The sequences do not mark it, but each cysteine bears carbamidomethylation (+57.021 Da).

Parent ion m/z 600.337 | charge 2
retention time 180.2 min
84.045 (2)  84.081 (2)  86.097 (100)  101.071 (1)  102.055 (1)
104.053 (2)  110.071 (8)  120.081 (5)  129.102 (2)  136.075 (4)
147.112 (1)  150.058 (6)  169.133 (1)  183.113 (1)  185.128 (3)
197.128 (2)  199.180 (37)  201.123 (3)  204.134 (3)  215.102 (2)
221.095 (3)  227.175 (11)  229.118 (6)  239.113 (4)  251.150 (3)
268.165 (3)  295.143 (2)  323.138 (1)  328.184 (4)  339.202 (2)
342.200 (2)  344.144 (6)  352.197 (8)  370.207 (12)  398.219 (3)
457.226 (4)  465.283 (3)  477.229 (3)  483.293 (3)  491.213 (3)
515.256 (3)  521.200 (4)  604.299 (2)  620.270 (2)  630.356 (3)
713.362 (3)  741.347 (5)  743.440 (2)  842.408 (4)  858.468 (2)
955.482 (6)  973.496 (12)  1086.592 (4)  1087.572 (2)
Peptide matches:
  ILDDLFLHTL, very strong
Modified residues: none
Intensity explained: 77%
Protein's organism: Homo sapiens
Measured neutral mass: 1198.659 Da
What each peak is: 86.10 immonium L/I; 199.18 a2; 370.21 y3; 973.50 y8; 227.18 b2; 110.07 immonium H; 352.20 y3-H2O; 344.14 internal LDD; 229.12 internal LD; 955.48 y8-H2O; 120.08 immonium F; 1086.59 y9; 457.23 b4; 239.11 internal HT; 201.12 internal LD-CO; 483.29 y4; 465.28 y4-H2O; 251.15 internal LH; 630.36 y5; 491.21 internal DDLF; 398.22 internal FLH; 743.44 y6; 858.47 y7; 342.20 b3

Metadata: Sample from Homo sapiens. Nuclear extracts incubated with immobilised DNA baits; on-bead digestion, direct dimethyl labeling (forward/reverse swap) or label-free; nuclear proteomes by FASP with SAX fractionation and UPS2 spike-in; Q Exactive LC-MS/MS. The sample: strain: K562; treatment: none (nuclear proteome); extract: nuclear extract, FASP digest; method: label-free, SAX fractionation; fraction: SAX pH 3. Frag. method: HCD.